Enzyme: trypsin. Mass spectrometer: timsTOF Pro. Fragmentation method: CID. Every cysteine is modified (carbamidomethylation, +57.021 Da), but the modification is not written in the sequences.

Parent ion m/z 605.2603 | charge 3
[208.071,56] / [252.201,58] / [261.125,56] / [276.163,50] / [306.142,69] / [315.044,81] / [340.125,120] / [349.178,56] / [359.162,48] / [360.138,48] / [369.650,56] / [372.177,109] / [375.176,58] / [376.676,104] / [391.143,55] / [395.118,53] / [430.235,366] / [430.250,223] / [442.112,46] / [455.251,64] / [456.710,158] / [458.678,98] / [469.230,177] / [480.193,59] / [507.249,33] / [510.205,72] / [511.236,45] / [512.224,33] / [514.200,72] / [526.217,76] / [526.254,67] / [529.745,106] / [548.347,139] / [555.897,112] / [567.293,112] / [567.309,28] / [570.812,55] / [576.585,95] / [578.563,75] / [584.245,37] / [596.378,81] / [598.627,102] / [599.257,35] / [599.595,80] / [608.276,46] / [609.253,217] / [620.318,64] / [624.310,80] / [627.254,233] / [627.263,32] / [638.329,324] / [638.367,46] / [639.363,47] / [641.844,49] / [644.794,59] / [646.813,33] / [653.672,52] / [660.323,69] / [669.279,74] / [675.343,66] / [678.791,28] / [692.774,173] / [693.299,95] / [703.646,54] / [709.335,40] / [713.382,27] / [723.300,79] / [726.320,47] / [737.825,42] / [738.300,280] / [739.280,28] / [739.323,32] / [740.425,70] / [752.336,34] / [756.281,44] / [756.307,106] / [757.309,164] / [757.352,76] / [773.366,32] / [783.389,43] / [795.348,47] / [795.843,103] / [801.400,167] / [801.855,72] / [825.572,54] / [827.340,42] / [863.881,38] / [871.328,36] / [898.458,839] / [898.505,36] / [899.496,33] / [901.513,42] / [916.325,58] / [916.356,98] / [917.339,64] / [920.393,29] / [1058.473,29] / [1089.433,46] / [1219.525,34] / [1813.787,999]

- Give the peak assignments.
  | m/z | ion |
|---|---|
| 276.163 | y2 |
| 430.235 | y4 |
| 567.293 | y5 |
| 638.329 | y6 |
| 801.400 | y7 |
| 898.458 | y8 |
| 1058.473 | y9 |
| 529.745 | y9^2 |
| 644.794 | y11^2 |
| 737.825 | y12^2 |
| 795.348 | y13^2 |
| 863.881 | y14^2 |
| 340.125 | b3 |
| 526.217 | b4 |
| 627.254 | b5 |
| 756.307 | b6 |
| 916.325 | b7 |
| 458.678 | b7^2 |
| 692.774 | b11^2 |
| 620.318 | y6-H2O |
| 783.389 | y7-H2O |
| 609.253 | b5-H2O |
| 738.300 | b6-H2O |
| 369.650 | b6-H2O^2 |
| 599.257 | prec-H2O^3 |
| 599.595 | prec-NH3^3 |
| 1813.787 | prec |

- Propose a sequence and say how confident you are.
  - SHDWTECPYAHPGEK (0.99)